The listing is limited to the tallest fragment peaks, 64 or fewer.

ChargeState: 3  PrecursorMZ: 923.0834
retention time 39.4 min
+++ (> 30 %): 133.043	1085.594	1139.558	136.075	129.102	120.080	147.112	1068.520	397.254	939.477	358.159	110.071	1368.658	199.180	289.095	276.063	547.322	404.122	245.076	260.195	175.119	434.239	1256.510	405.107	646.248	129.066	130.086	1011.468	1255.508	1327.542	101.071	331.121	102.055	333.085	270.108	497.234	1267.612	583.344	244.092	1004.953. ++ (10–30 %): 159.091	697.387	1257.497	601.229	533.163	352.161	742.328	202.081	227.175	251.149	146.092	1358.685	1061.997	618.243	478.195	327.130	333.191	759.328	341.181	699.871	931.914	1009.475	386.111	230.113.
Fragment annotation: 101.071 -> a2 | 102.055 -> imm(E) | 110.071 -> imm(H) | 120.080 -> imm(F) | 129.066 -> b2 | 129.102 -> y1-18 | 130.086 -> y1-17 | 133.043 -> imm(C(cam)) | 136.075 -> imm(Y) | 147.112 -> y1 | 159.091 -> imm(W) | 199.180 -> internal LI-28 | 202.081 -> internal SN | 227.175 -> internal LI | 230.113 -> internal TQ | 244.092 -> internal NE | 245.076 -> internal DE | 251.149 -> internal HL | 260.195 -> y2 | 276.063 -> internal C(+57.02)D | 289.095 -> b3 | 331.121 -> internal SNE | 333.085 -> internal GC(+57.02)D | 358.159 -> internal DEL | 386.111 -> b4-18 | 397.254 -> y3 | 404.122 -> b4 | 405.107 -> internal C(+57.02)DE | 478.195 -> internal FSNE | 533.163 -> b5 | 646.248 -> b6 | 759.328 -> b7 | 939.477 -> y7 | 1004.953 -> y16^2+ | 1068.520 -> y8 | 1139.558 -> y9 | 1267.612 -> y10 | 1368.658 -> y11
Best hit: AGC(+57.02)DELIFSNEYTQAENQNWHLK
Probability: 99%
PTMs: carbamidomethylation on C3
Mass error: -2.2 ppm
Explained intensity: 67%
Bonds covered: 14 of 22
Source protein: Testin (TES, Q9UGI8)
Protein positions: 302-324
Species: Homo sapiens
Measured neutral mass: 2766.228 Da
Residues whose order the peaks leave open: A1-G2, F8-Y12, N17-W20

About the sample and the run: Origin (species): Homo sapiens. Tandem mass spectra were obtained by HCD.